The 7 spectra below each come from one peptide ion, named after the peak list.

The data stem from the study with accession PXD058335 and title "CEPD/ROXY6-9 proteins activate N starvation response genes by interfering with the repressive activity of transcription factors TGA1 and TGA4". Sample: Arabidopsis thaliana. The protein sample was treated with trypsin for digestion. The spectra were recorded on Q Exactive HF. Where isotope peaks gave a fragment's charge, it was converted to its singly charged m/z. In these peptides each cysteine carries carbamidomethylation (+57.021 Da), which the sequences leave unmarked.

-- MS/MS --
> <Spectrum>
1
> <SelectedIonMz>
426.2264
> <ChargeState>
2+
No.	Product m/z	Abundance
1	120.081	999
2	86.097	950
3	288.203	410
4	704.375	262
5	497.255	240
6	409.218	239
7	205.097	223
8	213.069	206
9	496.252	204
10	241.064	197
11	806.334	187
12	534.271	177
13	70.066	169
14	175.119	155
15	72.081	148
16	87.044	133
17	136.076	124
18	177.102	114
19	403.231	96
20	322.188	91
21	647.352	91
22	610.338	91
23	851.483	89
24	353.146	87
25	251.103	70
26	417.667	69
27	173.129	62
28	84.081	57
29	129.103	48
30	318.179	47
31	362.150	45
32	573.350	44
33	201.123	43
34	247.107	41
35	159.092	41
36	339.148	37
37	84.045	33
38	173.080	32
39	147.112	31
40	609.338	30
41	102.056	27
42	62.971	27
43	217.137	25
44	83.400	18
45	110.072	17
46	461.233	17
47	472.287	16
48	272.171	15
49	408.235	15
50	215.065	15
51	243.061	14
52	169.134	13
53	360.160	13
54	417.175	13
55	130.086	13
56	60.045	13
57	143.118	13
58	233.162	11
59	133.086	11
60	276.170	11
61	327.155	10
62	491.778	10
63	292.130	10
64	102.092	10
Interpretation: FGLMDLR (very high)
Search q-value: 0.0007; Residues the ladder does not order: none
Annotated peaks: 175.119 y1; 288.203 y2; 403.231 y3; 534.271 y4; 647.352 y5; 704.375 y6; 205.097 b2; 318.179 b3; 177.102 a2; 360.160 int. LMD; 86.097 L/I immonium; 120.081 F immonium

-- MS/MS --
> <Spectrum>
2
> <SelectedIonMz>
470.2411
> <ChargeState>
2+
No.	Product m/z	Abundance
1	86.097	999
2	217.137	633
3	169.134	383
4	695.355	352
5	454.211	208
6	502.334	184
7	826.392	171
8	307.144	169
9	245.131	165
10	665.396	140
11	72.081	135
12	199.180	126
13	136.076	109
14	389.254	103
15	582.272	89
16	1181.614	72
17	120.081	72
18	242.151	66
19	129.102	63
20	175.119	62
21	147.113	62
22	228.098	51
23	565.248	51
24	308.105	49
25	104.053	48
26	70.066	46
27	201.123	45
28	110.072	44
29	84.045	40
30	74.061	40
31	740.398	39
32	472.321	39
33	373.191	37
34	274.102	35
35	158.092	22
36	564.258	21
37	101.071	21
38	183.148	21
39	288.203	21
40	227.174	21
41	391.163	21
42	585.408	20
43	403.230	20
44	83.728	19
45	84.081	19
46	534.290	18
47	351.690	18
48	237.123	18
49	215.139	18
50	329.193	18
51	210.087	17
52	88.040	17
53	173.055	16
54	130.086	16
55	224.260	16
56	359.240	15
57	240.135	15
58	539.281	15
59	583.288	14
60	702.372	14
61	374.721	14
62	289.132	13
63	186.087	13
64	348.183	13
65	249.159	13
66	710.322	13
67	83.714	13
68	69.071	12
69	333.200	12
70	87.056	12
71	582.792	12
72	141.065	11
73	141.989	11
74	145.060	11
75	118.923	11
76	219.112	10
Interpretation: IMLQFCK (very high)
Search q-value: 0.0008; Residues the ladder does not order: none
Annotated peaks: 147.113 y1; 307.144 y2; 454.211 y3; 582.272 y4; 695.355 y5; 348.183 y5(2+); 826.392 y6; 245.131 b2; 129.102 y1-H2O; 130.086 y1-NH3; 289.132 y2-H2O; 564.258 y4-H2O; 565.248 y4-NH3; 217.137 a2; 242.151 int. LQ; 308.105 int. FC; 373.191 int. MLQ; 84.045 Q-NH3 immonium; 84.081 K-NH3 immonium; 86.097 L/I immonium; 101.071 Q immonium; 104.053 M immonium; 120.081 F immonium

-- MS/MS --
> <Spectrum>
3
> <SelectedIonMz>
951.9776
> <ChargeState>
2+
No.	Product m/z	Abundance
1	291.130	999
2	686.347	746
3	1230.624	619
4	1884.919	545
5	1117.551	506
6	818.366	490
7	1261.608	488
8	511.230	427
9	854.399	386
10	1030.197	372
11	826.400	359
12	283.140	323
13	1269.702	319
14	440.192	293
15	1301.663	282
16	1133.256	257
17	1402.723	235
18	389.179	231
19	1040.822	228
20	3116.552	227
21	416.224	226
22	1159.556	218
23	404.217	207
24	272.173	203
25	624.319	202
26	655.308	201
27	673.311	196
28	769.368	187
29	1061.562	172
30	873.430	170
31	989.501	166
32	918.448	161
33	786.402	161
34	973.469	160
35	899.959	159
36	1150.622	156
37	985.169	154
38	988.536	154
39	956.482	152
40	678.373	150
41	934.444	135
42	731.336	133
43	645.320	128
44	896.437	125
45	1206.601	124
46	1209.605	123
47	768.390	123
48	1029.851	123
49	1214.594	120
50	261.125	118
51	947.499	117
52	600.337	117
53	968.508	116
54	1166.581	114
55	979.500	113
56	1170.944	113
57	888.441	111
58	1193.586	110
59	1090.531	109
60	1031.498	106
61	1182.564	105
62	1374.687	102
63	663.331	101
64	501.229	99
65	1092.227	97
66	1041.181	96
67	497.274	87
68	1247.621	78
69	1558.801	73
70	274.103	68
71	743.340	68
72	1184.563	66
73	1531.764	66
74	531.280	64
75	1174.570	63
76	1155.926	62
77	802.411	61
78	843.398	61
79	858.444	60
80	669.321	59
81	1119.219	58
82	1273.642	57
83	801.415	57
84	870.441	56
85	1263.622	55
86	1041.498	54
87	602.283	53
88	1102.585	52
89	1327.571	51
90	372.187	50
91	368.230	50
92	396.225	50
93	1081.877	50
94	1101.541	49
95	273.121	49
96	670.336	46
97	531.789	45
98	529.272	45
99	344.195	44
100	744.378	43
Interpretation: SGGGLETALSLVSSDQEPR (very high)
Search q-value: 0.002; Residues the ladder does not order: S1-L5, L11-V12, S14-D15, Q16-E17, P18-R19
Annotated peaks: 272.173 y2; 529.272 y4; 731.336 y6; 818.366 y7; 1117.551 y10; 1230.624 y11; 1301.663 y12; 1402.723 y13; 1531.764 y14; 372.187 b5; 501.229 b6; 602.283 b7; 673.311 b8; 786.402 b9; 873.430 b10; 1374.687 b15; 899.959 y18-NH3(2+); 655.308 b8-H2O; 768.390 b9-H2O; 968.508 b11-H2O; 344.195 a5; 645.320 a8

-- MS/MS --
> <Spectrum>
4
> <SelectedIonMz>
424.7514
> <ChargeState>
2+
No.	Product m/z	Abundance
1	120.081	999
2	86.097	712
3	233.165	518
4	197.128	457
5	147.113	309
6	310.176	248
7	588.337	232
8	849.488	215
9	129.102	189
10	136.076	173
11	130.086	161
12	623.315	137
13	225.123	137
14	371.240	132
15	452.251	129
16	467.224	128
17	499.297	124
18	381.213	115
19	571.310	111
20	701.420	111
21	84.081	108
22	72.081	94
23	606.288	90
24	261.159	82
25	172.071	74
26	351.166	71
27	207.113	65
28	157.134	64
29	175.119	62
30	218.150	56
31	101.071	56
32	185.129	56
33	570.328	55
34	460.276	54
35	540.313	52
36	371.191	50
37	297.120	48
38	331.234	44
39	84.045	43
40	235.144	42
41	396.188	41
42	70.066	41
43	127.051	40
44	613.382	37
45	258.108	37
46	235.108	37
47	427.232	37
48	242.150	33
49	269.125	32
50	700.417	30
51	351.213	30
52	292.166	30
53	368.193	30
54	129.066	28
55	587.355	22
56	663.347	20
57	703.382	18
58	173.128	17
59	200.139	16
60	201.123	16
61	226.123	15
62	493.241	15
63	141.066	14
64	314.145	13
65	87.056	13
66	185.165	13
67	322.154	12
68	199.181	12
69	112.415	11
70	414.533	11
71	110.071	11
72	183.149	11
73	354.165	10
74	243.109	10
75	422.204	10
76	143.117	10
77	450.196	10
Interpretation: FLQELAK (high)
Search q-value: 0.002; Residues the ladder does not order: none
Annotated peaks: 147.113 y1; 218.150 y2; 331.234 y3; 460.276 y4; 588.337 y5; 701.420 y6; 351.213 y6(2+); 261.159 b2; 129.102 y1-H2O; 130.086 y1-NH3; 200.139 y2-H2O; 201.123 y2-NH3; 570.328 y5-H2O; 571.310 y5-NH3; 233.165 a2; 157.134 int. LA-CO; 185.129 int. LA; 242.150 int. LQ; 258.108 int. QE; 371.191 int. LQE; 84.045 E-H2O immonium; 84.081 K-NH3 immonium; 86.097 L/I immonium; 101.071 Q immonium; 120.081 F immonium

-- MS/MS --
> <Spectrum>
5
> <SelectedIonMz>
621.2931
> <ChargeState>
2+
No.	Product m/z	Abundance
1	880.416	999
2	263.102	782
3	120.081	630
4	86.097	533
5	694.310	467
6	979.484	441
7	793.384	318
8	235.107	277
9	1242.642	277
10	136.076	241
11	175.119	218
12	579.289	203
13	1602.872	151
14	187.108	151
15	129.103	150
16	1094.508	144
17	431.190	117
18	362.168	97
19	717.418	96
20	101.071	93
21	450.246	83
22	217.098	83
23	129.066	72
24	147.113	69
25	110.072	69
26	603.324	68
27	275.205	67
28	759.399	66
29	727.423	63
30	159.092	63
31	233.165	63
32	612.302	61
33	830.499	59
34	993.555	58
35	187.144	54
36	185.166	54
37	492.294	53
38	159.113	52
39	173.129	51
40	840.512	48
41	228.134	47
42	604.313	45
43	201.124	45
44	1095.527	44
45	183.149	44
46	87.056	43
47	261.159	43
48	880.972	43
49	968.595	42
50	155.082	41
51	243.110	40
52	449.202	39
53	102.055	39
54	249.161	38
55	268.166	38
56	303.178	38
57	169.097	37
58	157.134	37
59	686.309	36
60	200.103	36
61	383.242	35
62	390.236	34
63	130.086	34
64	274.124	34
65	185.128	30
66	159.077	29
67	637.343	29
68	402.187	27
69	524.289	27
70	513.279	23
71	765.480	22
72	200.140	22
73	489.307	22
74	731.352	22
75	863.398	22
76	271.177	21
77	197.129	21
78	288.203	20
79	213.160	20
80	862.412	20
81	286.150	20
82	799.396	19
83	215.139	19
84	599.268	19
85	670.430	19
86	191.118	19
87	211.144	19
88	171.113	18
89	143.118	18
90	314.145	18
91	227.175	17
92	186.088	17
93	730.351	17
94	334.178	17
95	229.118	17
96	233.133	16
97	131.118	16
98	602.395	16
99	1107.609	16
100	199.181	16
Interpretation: FDVSVDEFQR (very high)
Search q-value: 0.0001; Residues the ladder does not order: none
Annotated peaks: 175.119 y1; 303.178 y2; 450.246 y3; 579.289 y4; 694.310 y5; 793.384 y6; 880.416 y7; 979.484 y8; 1094.508 y9; 263.102 b2; 362.168 b3; 449.202 b4; 286.150 y2-NH3; 862.412 y7-H2O; 431.190 b4-H2O; 235.107 a2; 334.178 a3; 159.113 int. VS-CO; 169.097 int. VS-H2O; 187.108 int. VS; 101.071 Q immonium; 102.055 E immonium; 120.081 F immonium

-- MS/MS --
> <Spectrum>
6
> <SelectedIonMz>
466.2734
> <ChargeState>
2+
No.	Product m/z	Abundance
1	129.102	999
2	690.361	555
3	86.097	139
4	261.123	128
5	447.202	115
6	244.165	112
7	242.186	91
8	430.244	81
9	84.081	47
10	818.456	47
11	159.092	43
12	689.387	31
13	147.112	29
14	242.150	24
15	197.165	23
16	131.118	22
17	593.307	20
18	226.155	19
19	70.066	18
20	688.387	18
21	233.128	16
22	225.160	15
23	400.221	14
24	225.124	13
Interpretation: LKPYWPK (very high)
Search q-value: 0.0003; Residues the ladder does not order: none
Annotated peaks: 147.112 y1; 244.165 y2; 430.244 y3; 593.307 y4; 690.361 y5; 818.456 y6; 242.186 b2; 688.387 b5; 129.102 y1-H2O; 226.155 y2-H2O; 225.160 b2-NH3; 233.128 int. PY-CO; 261.123 int. PY; 447.202 int. PYW; 70.066 P immonium; 84.081 K-NH3 immonium; 86.097 L/I immonium; 159.092 W immonium

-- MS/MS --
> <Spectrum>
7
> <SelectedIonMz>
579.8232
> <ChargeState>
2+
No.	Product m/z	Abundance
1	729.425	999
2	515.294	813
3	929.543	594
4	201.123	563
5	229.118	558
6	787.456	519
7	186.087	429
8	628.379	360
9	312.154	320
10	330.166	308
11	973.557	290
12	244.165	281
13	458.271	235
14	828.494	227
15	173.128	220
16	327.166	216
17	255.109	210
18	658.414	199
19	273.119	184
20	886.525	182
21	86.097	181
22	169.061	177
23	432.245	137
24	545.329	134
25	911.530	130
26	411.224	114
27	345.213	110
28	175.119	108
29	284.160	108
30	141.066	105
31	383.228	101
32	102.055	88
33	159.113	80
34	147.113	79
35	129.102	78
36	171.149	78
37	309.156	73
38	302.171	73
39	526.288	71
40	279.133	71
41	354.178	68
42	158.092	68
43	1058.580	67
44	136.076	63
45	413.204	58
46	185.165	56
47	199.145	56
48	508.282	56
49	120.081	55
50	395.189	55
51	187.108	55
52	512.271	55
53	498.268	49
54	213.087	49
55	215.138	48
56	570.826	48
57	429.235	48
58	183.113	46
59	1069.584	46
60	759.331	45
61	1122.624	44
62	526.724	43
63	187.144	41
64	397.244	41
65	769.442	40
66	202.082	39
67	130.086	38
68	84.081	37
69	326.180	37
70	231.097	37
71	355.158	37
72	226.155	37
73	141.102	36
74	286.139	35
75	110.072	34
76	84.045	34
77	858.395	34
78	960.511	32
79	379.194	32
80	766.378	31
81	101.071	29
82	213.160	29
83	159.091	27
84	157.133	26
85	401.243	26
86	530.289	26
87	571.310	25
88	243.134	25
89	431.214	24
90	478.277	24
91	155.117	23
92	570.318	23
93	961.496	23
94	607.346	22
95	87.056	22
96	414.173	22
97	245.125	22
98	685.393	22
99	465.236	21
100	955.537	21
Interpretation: ANSVELLSTPK (very high)
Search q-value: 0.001; Residues the ladder does not order: A1-N2
Annotated peaks: 147.113 y1; 244.165 y2; 345.213 y3; 432.245 y4; 545.329 y5; 658.414 y6; 787.456 y7; 886.525 y8; 973.557 y9; 186.087 b2; 273.119 b3; 129.102 y1-H2O; 130.086 y1-NH3; 226.155 y2-H2O; 769.442 y7-H2O; 955.537 y9-H2O; 478.277 y9-H2O(2+); 1069.584 y10-H2O; 169.061 b2-NH3; 255.109 b3-H2O; 354.178 b4-H2O; 355.158 b4-NH3; 158.092 a2; 245.125 a3; 571.310 prec-NH3(2+); 284.160 int. LST-H2O; 286.139 int. STP; 302.171 int. LST; 429.235 int. SVEL; 84.045 E-H2O immonium; 84.081 K-NH3 immonium; 86.097 L/I immonium; 87.056 N immonium; 102.055 E immonium